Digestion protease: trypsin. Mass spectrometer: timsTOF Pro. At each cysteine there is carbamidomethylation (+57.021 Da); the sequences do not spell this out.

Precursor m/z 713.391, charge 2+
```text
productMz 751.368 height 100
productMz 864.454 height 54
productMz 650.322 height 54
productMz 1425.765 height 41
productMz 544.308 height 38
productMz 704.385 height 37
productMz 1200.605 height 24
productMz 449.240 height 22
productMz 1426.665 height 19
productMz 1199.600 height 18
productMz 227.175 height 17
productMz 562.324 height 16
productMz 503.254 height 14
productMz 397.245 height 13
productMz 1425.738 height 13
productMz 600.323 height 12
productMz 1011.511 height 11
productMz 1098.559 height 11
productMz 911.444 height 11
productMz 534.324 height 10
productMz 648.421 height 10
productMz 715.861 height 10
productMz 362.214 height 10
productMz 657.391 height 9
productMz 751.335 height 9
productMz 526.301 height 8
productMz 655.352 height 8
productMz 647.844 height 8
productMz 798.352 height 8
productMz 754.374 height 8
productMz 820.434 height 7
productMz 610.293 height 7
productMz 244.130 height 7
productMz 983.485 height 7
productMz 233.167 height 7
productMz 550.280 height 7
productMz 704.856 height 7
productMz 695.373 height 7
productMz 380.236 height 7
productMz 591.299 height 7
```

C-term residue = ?
Arginine, i.e. R.

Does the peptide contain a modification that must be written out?
No.

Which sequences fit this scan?
LLTSFITFEQAR (99%)

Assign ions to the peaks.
[(751.37, "y(6)"), (864.45, "y(7)"), (650.32, "y(5)"), (1425.77, "precursor"), (544.31, "b(5)-H2O"), (704.39, "precursor-H2O^2"), (1200.61, "y(10) iso1"), (449.24, "int LTSF"), (1199.60, "y(10)"), (227.18, "b(2)"), (562.32, "b(5)"), (503.25, "y(4)"), (397.25, "b(4)-H2O"), (1011.51, "y(8)"), (1098.56, "y(9)"), (534.32, "a(5)"), (657.39, "b(6)-H2O"), (647.84, "y(11)-H2O^2"), (591.30, "y(10)-H2O^2")]

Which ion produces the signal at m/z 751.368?
The m/z 751.368 peak is y(6), meaning the last 6 residues (TFEQAR), charge 1+.

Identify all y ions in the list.
y4, y5, y6, y7, y8, y9 and y10.